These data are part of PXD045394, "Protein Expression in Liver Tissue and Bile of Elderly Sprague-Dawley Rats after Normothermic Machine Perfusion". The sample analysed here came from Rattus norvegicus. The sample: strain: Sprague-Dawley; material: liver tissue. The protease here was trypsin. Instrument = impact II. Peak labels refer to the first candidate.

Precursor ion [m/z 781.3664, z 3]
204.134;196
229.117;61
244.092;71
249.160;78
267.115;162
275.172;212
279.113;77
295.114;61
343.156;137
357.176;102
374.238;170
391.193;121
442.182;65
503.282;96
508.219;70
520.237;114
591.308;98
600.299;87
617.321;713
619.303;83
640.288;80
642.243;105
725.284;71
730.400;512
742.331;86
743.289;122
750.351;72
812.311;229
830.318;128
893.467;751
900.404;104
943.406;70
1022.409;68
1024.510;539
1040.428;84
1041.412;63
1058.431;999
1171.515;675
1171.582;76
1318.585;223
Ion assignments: y2 +GK = 204.134 | y3 +A = 275.172 | y4 +V = 374.238 | y5 +E = 503.282 | y6 +N = 617.321 | y7 +L = 730.400 | y8 +Y = 893.467 | y9 +M = 1024.510 | y10 +F = 1171.582 | b6 = 642.243 | b7 +T = 743.289 | b8 +S = 830.318 | b9 +L = 943.406 | b10 +D = 1058.431 | b11 +L = 1171.515 | b12 +F = 1318.585 | y6-NH3 = 600.299 | b7-H2O = 725.284 | b8-H2O = 812.311 | b10-H2O = 1040.428 | internal LD = 229.117 | internal NE = 244.092 | internal FM = 279.113 | internal NEV = 343.156 | internal LNE = 357.176 | internal YLN = 391.193 | internal YLNE = 520.237
Candidate: [Carbamyl]-DGTTHSTSLDLFMYLNEVAGK
Match confidence: about even, 60%
Precursor neutral mass: 2341.077 Da